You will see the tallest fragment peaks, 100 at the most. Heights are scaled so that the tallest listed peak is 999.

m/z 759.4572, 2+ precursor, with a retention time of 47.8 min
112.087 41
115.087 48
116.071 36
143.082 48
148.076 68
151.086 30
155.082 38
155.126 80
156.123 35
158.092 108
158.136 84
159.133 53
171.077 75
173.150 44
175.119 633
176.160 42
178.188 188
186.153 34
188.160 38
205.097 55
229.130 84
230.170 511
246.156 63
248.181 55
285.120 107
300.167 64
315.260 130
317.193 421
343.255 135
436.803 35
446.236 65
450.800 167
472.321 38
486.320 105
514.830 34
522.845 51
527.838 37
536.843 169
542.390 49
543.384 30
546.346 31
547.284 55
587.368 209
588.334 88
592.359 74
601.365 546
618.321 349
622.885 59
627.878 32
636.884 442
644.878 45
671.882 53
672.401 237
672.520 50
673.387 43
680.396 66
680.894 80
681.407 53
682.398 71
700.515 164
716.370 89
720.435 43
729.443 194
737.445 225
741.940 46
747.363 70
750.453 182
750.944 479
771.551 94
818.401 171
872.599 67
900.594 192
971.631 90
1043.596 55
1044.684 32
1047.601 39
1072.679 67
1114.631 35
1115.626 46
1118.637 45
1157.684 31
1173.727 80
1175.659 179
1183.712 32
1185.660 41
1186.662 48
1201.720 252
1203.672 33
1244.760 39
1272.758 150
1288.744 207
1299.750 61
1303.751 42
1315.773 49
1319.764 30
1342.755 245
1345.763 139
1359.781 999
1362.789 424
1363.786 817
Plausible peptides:
  [TMT6plex]-LK[TMT6plex]AEATEAAR: confident, 99%
Mods: a TMT 6/10/11-plex tag on the N-terminus and a TMT 6/10/11-plex tag on K2
Matched intensity: 53%
Bond coverage: 9 of 9
Source protein: Plectin (PLEC, Q15149)
Residues: 2349-2358
Taxon: Homo sapiens
Measured neutral mass: 1516.900 Da
Peak assignments:
112.09: imm. R-NH3
115.09: AA-CO internal
143.08: AA internal
158.09: y1-NH3
175.12: y1
229.13: y2-NH3
230.17: tag ion
246.16: y2
300.17: y3-NH3
315.26: a1
317.19: y3
343.26: b1
446.24: y4
486.32: b5++
527.84: b6-H2O++
536.84: b6++
547.28: y5
588.33: y9++
592.36: b7-H2O++
601.37: b7++
618.32: y6
627.88: b8-H2O++
636.88: b8++
672.40: b9++
672.52: a2
700.52: b2
747.36: y7
750.45: p-H2O++
750.94: p-NH3++
771.55: b3
818.40: y8
872.60: a4
900.59: b4
971.63: b5
1044.68: a6
1072.68: b6
1173.73: a7
1175.66: y9
1183.71: b7-H2O
1201.72: b7
1244.76: a8
1272.76: b8

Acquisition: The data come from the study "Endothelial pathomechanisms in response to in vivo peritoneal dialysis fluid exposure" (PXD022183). The sample comes from Homo sapiens. The proteins underwent trypsin digestion. Measured on Q Exactive (HCD).